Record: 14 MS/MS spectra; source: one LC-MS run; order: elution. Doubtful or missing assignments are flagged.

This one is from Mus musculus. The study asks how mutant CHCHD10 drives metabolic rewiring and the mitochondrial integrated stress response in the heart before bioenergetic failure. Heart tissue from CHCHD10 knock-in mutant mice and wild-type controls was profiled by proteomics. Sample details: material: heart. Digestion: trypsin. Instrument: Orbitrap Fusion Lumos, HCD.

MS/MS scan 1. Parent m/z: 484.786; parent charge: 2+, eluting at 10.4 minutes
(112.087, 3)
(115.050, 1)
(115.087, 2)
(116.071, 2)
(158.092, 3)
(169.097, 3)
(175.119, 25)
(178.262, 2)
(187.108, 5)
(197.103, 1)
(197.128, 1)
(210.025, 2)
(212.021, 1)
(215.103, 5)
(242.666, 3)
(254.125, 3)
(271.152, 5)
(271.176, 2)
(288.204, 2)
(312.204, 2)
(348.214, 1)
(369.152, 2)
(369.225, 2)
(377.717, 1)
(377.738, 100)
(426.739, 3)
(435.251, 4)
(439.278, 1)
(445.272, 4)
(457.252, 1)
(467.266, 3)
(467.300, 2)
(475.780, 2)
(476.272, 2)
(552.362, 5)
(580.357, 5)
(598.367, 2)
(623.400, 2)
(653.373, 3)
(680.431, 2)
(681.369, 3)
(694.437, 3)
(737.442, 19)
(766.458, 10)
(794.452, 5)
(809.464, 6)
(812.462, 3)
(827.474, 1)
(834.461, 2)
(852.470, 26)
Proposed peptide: VDGGRPVLR (99%)
Matched intensity: 80%; Observed mass: 967.557 Da
Peak annotations:
y1	175.119
y2	288.204
y4++	242.666
y7++	377.738
y8++	435.251
b2	215.103
b7	681.369
b8	794.452
y1-NH3	158.092
y2-NH3	271.176
y4-NH3	467.300
y5-NH3	623.400
y5-NH3++	312.204
y7-NH3	737.442
y7-NH3++	369.225
y8-NH3	852.470
y8-NH3++	426.739
a2	187.108
a7	653.373
a8	766.458
parent-H2O++	475.780
parent-NH3++	476.272
GG internal	115.050
PV internal	197.128
GGR internal	271.152
Imm-R-NH3	112.087

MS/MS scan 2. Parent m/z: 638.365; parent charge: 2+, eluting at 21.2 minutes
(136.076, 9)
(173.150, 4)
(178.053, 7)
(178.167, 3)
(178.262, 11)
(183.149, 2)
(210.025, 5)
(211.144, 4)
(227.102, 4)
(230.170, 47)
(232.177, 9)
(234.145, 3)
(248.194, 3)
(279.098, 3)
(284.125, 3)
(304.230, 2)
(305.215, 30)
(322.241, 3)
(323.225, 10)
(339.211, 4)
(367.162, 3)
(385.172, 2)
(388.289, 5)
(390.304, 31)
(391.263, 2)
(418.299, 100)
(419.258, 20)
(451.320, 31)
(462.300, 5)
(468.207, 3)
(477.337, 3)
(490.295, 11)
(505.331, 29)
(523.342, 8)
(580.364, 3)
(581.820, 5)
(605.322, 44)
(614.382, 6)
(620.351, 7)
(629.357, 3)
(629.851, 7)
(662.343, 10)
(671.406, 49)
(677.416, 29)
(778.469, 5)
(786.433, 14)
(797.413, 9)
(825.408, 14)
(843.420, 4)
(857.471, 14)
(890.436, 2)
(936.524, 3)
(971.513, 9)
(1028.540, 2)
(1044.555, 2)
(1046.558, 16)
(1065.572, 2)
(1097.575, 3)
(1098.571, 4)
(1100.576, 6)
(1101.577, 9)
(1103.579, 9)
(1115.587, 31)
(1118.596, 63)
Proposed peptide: LPEGTTPEK(+304.21) (85%); alternatively something else (15%)
Matched intensity: 17%; Observed mass: 1274.715 Da
Peak annotations:
y1	451.320
y2	580.364
y3	677.416
y4	778.469
y6	936.524
y7	1065.572
y8++	581.820
b2	211.144
b8	825.408
a2	183.149
parent-H2O++	629.357
parent-NH3++	629.851
intact tag	305.215

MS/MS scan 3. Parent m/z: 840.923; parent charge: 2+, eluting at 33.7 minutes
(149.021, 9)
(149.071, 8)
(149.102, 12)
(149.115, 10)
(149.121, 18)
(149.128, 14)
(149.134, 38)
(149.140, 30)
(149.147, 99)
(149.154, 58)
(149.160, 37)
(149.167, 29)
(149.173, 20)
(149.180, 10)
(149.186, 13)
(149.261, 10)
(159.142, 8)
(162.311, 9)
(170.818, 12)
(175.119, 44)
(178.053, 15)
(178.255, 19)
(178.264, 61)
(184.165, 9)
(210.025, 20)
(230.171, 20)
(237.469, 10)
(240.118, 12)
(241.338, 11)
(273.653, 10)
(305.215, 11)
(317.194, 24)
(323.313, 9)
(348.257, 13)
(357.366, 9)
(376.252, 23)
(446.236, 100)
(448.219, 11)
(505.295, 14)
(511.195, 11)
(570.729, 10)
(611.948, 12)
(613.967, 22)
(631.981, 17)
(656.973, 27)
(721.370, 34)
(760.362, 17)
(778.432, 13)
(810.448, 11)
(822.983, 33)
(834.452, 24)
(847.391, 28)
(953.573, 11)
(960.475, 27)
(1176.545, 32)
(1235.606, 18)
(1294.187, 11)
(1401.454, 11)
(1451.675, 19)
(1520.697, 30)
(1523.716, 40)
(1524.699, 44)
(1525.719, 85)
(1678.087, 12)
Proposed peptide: (+304.21)-AQ(+0.98)SELSGAADEAAR (99%)
Matched intensity: 28%; Observed mass: 1679.831 Da
Peak annotations:
y1	175.119
y3	317.194
y4	446.236
y8	760.362
y9	847.391
y10	960.475
y12	1176.545
b1	376.252
b2	505.295
b4	721.370
b5	834.452
b10	1235.606
a1	348.257
intact tag	305.215

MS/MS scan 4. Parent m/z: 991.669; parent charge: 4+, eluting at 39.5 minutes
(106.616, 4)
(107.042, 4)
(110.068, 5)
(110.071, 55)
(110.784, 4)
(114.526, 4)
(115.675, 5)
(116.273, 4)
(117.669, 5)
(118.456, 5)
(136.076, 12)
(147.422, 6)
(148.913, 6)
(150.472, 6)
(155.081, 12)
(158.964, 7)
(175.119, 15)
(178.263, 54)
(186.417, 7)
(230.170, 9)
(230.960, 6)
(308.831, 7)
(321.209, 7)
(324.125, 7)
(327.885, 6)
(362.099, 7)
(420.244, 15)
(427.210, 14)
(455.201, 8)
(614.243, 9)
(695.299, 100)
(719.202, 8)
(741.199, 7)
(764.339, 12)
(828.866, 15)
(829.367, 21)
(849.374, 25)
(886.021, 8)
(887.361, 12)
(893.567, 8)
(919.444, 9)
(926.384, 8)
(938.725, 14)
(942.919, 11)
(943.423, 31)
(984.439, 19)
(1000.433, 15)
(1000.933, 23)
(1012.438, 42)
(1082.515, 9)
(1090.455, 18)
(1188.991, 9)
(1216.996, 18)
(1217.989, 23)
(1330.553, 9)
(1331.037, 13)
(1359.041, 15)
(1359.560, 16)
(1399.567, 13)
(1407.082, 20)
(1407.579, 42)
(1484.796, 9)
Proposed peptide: (+304.21)-DC(+57.02)DPGYHPGPEGTC(+57.02)DDIDEC(+57.02)REYGSAIC(+57.02)GAQR as its M+2 isotope (90%)
Matched intensity: 60%; Observed mass: 3962.647 Da (M+2 peak)
Peak annotations:
y1	175.119
y9	919.444
y10	1082.515
y13++	764.339
y14++	828.866
y16++	942.919
y17++	1000.433
y21++	1216.996
y25++	1407.082
b1	420.244
b3	695.299
b5	849.374
b6	1012.438
b19++	1217.989
a6	984.439
PG internal	155.081
PGYH internal	455.201
Imm-H	110.071
Imm-Y	136.076
y14++ isotope	829.367
y16++ isotope	943.423
y17++ isotope	1000.933
y25++ isotope	1407.579

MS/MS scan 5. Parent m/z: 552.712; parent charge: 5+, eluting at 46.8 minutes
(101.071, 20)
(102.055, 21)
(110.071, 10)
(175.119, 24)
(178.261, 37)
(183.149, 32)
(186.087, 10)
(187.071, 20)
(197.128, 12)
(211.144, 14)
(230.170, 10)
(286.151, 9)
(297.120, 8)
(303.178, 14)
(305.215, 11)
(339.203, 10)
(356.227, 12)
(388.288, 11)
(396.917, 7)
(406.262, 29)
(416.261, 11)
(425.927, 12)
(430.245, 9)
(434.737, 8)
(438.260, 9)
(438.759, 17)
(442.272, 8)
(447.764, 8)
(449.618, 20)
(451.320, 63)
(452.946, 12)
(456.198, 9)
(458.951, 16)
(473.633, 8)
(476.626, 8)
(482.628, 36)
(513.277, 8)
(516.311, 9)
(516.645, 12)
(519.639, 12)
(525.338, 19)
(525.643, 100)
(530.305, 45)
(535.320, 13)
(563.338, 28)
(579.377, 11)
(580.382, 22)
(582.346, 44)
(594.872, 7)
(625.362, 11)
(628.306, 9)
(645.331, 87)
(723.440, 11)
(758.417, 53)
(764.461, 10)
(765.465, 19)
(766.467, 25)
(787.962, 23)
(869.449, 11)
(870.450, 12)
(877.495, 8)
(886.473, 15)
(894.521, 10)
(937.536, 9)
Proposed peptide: K(+304.21)K(+304.21)HADSVAELGEQIDNLQR (65%); alternatively (+304.21)-KK(+304.21)HADSVAELGEQIDNLQR (35%)
Observed mass: 2758.524 Da
Peak annotations, assuming the first:
y1	175.119
y2	303.178
y3	416.261
y4	530.305
y5	645.331
y6	758.417
y7	886.473
b5++	594.872
b5+++	396.917
b6+++	425.927
b7+++	458.951
b8++	723.440
b8+++	482.628
b9++	787.962
b9+++	525.643
b10+++	563.338
b11+++	582.346
b12++	937.536
b12+++	625.362
y2-NH3	286.151
y4-NH3	513.277
y5-NH3	628.306
y7-NH3	869.449
y7-H2O++	434.737
AD internal	187.071
Imm-Q	101.071
Imm-E	102.055
Imm-H	110.071
intact tag	305.215
y7-NH3 isotope	870.450

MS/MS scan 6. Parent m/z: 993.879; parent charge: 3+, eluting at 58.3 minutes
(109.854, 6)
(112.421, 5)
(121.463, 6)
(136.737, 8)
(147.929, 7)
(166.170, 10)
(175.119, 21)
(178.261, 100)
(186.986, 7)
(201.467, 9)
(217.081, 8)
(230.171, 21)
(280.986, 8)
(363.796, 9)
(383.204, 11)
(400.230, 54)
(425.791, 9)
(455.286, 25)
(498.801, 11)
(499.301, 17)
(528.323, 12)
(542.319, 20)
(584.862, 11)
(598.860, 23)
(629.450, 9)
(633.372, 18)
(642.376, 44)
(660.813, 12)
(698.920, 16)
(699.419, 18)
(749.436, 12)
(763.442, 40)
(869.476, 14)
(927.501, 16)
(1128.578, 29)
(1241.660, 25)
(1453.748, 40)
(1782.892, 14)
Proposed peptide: (+304.21)-GK(+304.21)DSSISLEPDLSNGGSNIVPQR as its M+1 isotope (99%)
Matched intensity: 63%; Observed mass: 2978.615 Da (M+1 peak)
Peak annotations:
y1	175.119
y3	400.230
y4	499.301
y9	927.501
y11	1128.578
y12	1241.660
y14	1453.748
y17	1782.892
b3++	455.286
b4++	498.801
b5++	542.319
b6++	598.860
b7++	642.376
b8++	698.920
b9++	763.442
b11++	869.476
y3-NH3	383.204
b7-H2O++	633.372
b8++ isotope	699.419

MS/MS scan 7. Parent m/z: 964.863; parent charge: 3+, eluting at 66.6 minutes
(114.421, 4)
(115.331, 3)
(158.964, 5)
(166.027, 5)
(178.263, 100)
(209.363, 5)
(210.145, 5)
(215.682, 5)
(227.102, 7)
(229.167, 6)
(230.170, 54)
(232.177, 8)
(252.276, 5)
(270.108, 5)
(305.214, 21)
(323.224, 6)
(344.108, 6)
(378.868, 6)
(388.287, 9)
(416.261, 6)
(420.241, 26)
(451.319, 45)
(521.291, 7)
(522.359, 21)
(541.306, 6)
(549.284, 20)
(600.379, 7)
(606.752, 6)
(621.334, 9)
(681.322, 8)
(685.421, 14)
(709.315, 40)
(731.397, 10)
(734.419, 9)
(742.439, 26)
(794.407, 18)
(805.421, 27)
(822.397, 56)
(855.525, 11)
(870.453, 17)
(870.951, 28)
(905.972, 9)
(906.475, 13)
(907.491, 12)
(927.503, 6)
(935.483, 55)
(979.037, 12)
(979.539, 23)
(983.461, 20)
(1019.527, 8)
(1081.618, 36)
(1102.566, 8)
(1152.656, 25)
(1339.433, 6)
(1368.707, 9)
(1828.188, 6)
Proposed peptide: (+304.21)-DEC(+57.02)LLPC(+57.02)K(+304.21)DAPELGYAK(+304.21) as its M+1 isotope (90%)
Matched intensity: 62%; Observed mass: 2891.567 Da (M+1 peak)
Peak annotations:
y1	451.319
y2	522.359
y3	685.421
y4	742.439
y5	855.525
y7	1081.618
y8	1152.656
y12++	979.037
b1	420.241
b2	549.284
b3	709.315
b4	822.397
b5	935.483
b9++	870.453
b10++	905.972
a2	521.291
a3	681.322
a4	794.407
a5	907.491
PE internal	227.102
PC(+57.02)K(+304.21)D internal	805.421
intact tag	305.214
b9++ isotope	870.951
b10++ isotope	906.475
y12++ isotope	979.539

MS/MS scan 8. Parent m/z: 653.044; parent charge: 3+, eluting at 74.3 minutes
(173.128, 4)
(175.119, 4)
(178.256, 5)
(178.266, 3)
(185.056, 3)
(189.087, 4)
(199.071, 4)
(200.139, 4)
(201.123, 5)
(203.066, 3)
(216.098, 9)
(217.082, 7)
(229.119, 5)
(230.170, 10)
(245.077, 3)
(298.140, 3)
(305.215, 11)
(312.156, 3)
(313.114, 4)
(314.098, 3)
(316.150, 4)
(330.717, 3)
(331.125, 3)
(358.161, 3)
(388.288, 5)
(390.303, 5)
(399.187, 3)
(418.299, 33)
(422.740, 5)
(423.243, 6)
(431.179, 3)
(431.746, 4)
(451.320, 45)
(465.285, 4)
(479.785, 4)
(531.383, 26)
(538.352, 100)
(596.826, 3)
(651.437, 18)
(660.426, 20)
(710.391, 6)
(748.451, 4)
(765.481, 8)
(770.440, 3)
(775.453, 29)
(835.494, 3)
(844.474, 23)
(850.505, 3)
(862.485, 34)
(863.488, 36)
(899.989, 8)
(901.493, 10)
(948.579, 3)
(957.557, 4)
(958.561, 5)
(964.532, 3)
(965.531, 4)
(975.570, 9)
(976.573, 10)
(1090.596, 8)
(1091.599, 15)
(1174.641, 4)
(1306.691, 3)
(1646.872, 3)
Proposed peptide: (+304.21)-ILEDSLDTNLSK(+304.21) as its M+1 isotope (99%)
Matched intensity: 82%; Observed mass: 1956.110 Da (M+1 peak)
Peak annotations:
y1	451.320
y2	538.352
y3	651.437
y4	765.481
b1	418.299
b2	531.383
b3	660.426
b4	775.453
b5	862.485
b6	975.570
b7	1090.596
y4-NH3	748.451
y6-NH3	964.532
b5-H2O	844.474
b6-H2O	957.557
a1	390.303
SL-CO internal	173.128
DS-H2O internal	185.056
DT-CO internal	189.087
DT-H2O internal	199.071
SL internal	201.123
DS internal	203.066
TN internal	216.098
DT internal	217.082
LD internal	229.119
ED internal	245.077
DSL-H2O internal	298.140
DTN-H2O internal	313.114
DSL internal	316.150
DTN internal	331.125
LED internal	358.161
DSLD internal	431.179
intact tag	305.215
b5 isotope	863.488
b6-H2O isotope	958.561
y6-NH3 isotope	965.531
b6 isotope	976.573
b7 isotope	1091.599

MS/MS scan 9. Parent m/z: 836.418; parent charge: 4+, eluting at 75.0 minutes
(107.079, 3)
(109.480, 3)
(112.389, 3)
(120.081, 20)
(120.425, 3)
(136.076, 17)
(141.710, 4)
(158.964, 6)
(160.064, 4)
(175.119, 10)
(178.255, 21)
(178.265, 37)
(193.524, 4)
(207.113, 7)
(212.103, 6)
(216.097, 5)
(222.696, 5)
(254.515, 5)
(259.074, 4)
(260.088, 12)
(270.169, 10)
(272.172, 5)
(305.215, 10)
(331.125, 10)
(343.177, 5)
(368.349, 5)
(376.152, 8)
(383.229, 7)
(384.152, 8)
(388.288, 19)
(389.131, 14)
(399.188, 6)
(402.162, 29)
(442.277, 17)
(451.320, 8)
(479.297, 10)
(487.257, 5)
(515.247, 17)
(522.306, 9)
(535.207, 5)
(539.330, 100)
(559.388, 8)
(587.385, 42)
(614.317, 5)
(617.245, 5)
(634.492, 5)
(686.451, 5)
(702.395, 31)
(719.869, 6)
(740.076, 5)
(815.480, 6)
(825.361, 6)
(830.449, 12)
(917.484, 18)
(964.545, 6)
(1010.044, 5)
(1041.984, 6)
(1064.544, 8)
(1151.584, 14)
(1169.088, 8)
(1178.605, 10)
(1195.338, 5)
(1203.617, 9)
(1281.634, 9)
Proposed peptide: SGDAAIVEMVP(+15.99)GK(+304.21)PMC(+57.02)VESFSQYPPLGR (45%); alternatively SGDAAIVEMVPGK(+304.21)PM(+15.99)C(+57.02)VESFSQYPPLGR (25%); alternatively SGDAAIVEM(+15.99)VPGK(+304.21)PMC(+57.02)VESFSQYPPLGR (20%); alternatively something else (10%)
Observed mass: 3341.643 Da
Peak annotations, assuming the first:
y1	175.119
y4	442.277
y5	539.330
y5++	270.169
y6	702.395
y7	830.449
y8	917.484
y9	1064.544
y10	1151.584
b3	260.088
b4	331.125
b5	402.162
b6	515.247
b7	614.317
y5-NH3	522.306
b5-H2O	384.152
SQ internal	216.097
PMC(+57.02) internal	389.131
GK(+304.21)P internal	587.385
PMC(+57.02)VE internal	617.245
Imm-F	120.081
Imm-Y	136.076
intact tag	305.215

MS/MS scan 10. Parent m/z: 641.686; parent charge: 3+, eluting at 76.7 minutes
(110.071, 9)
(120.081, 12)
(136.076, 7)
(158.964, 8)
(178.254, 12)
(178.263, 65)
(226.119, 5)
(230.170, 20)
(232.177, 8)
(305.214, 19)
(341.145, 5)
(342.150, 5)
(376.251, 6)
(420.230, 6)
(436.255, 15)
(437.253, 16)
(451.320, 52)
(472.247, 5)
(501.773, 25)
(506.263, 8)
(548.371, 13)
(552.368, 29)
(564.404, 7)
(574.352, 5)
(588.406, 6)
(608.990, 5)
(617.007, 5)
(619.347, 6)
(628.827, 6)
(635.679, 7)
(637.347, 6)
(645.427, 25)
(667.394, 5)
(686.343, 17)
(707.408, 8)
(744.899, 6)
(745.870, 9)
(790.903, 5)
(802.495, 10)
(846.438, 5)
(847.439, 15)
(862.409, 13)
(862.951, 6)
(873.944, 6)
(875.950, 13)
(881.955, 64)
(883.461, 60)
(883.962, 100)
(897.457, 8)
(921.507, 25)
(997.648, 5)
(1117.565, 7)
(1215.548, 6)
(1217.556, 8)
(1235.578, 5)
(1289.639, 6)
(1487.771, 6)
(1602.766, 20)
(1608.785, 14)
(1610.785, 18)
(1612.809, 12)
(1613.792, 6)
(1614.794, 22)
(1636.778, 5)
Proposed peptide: (+304.21)-MTGLVDEAIDTK(+304.21) plus a sodium ion in place of a proton (+21.982 Da), site not determined (90%)
Observed mass: 1922.036 Da
Peak annotations:
y1	451.320
y2	552.368
y3	667.394
y6++	501.773
y7	1117.565
b1	436.255
b4	707.408
b6	921.507
parent-H2O+++	635.679
intact tag	305.214

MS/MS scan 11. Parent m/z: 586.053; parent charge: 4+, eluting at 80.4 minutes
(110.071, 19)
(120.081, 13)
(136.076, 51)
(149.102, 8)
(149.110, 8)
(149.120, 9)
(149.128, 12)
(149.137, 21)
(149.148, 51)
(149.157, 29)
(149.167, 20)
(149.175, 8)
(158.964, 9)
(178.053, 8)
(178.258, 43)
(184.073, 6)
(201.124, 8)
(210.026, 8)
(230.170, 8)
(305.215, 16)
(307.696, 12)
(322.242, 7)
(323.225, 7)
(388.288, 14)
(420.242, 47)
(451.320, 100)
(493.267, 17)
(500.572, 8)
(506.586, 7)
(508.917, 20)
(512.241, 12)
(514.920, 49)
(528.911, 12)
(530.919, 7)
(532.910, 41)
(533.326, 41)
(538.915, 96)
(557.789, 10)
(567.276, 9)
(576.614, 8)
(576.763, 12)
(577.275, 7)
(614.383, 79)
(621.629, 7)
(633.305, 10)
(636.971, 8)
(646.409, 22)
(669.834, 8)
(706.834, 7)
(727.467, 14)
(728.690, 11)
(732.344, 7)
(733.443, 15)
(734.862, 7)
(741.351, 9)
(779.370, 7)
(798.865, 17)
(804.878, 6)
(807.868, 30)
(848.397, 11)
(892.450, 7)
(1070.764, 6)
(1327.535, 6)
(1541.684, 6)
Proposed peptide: (+304.21)-DLISHDELFSDIYK(+304.21) plus a calcium ion in place of two protons (+37.947 Da), site not determined (90%)
Observed mass: 2340.183 Da
Peak annotations:
y1	451.320
y2	614.383
y2++	307.696
y3	727.467
y10++	804.878
y11++	848.397
b1	420.242
b2	533.326
b3	646.409
b4	733.443
b6++	493.267
b7++	576.763
b8++	633.305
b9++	706.834
b11++	807.868
y8-H2O++	669.834
b10-H2O++	741.351
b11-H2O++	798.865
IS internal	201.124
Imm-H	110.071
Imm-F	120.081
Imm-Y	136.076
intact tag	305.215

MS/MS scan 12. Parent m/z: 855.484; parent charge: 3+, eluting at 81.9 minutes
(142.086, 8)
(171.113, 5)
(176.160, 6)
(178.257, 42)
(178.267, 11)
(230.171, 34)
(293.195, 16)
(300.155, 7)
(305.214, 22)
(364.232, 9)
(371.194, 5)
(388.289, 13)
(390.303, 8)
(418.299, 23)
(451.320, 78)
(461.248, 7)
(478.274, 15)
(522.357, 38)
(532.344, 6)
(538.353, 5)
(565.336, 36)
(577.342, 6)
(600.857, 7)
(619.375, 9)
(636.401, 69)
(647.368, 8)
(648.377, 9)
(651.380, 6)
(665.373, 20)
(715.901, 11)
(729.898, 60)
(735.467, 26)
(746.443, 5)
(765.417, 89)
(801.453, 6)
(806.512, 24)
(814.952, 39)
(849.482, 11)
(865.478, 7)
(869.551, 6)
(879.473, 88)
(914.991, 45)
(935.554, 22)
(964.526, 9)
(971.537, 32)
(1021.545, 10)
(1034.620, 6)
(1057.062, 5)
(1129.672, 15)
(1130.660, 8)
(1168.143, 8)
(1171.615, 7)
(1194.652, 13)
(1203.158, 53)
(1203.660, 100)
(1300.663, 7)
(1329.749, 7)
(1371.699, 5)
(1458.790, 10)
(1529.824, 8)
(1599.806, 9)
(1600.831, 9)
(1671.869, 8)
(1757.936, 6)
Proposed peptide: (+304.21)-LAQRLQDAEEAVEAVNAK(+304.21) as its M+1 isotope (99%)
Matched intensity: 62%; Observed mass: 2563.430 Da (M+1 peak)
Peak annotations:
y1	451.320
y2	522.357
y3	636.401
y4	735.467
y5	806.512
y6	935.554
y7	1034.620
b1	418.299
b7	1129.672
b7++	565.336
b8++	600.857
b9	1329.749
b9++	665.373
b10	1458.790
b10++	729.898
b11	1529.824
b11++	765.417
b12++	814.952
b13	1757.936
b13++	879.473
b14++	914.991
b15++	964.526
b16++	1021.545
b17++	1057.062
y3-NH3	619.375
b5-NH3	869.551
a1	390.303
parent-NH3+++	849.482
AV internal	171.113
EAV internal	300.155
AVEA internal	371.194
intact tag	305.214

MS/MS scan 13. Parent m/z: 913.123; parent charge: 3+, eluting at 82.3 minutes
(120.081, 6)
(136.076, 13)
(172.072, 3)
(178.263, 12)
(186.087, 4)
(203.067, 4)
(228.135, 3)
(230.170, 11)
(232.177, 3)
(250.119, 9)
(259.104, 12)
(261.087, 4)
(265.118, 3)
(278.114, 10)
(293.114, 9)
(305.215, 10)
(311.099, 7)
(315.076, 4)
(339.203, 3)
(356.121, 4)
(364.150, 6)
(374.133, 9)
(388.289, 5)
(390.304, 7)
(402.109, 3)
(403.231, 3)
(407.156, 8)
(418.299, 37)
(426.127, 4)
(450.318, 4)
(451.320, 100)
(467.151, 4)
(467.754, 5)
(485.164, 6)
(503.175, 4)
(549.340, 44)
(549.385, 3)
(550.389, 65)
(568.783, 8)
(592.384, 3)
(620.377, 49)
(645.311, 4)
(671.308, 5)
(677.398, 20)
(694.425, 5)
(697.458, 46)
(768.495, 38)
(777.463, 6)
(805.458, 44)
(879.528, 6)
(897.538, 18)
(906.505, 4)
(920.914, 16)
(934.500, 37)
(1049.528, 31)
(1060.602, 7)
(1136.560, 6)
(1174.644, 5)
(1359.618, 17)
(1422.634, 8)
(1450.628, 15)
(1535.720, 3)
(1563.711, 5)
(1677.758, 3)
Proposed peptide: (+304.21)-LMAGQEDSN(-17.03)GC(+57.02)INYEAFVK(+304.21) (75%); alternatively something else (25%)
Observed mass: 2736.347 Da
Peak annotations:
y1	451.320
y2	550.389
y3	697.458
y4	768.495
y5	897.538
y6	1060.602
y7	1174.644
b1	418.299
b2	549.340
b3	620.377
b4	677.398
b5	805.458
b6	934.500
b7	1049.528
b8	1136.560
b11	1450.628
b12	1563.711
b13	1677.758
y5-H2O	879.528
a1	390.304
a3	592.384
a5	777.463
a6	906.505
a11	1422.634
a12	1535.720
GQ internal	186.087
DS internal	203.067
IN internal	228.135
NY-CO internal	250.119
YE-CO internal	265.118
NY internal	278.114
YE internal	293.114
N(-17.03)GC(+57.02) internal	315.076
YEA internal	364.150
SN(-17.03)GC(+57.02) internal	402.109
NYE internal	407.156
Imm-F	120.081
Imm-Y	136.076
intact tag	305.215

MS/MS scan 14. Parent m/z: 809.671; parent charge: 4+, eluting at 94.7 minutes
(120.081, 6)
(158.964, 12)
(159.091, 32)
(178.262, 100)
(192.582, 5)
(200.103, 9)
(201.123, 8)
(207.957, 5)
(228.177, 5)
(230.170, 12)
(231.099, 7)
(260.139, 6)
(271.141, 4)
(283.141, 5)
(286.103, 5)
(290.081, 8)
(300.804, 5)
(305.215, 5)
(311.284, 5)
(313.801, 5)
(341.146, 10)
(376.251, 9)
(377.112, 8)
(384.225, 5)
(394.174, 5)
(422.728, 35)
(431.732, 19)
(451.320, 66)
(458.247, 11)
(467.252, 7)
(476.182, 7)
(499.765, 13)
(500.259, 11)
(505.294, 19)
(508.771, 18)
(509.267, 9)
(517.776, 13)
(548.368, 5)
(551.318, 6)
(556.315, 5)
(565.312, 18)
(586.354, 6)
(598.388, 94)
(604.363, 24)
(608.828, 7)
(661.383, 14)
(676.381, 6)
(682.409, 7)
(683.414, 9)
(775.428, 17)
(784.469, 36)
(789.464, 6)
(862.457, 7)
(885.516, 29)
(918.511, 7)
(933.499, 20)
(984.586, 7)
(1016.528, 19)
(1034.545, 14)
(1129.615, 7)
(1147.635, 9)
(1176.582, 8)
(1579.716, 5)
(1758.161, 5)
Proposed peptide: (+304.21)-AEVGNSATLSC(+57.02)EVAQAQTEVTWFK(+304.21) as its M+1 isotope (95%)
Matched intensity: 55%; Observed mass: 3234.655 Da (M+1 peak)
Peak annotations:
y1	451.320
y2	598.388
y3	784.469
y4	885.516
y5	984.586
b1	376.251
b2	505.294
b3	604.363
b4	661.383
b5	775.428
b6	862.457
b7	933.499
b8	1034.545
b9	1147.635
y3-NH3++	384.225
b3-H2O	586.354
b8-H2O	1016.528
b9-H2O	1129.615
AQ internal	200.103
LS internal	201.123
TE internal	231.099
VGN internal	271.141
C(+57.02)E internal	290.081
SC(+57.02)E internal	377.112
SC(+57.02)EV internal	476.182
Imm-F	120.081
Imm-W	159.091
intact tag	305.215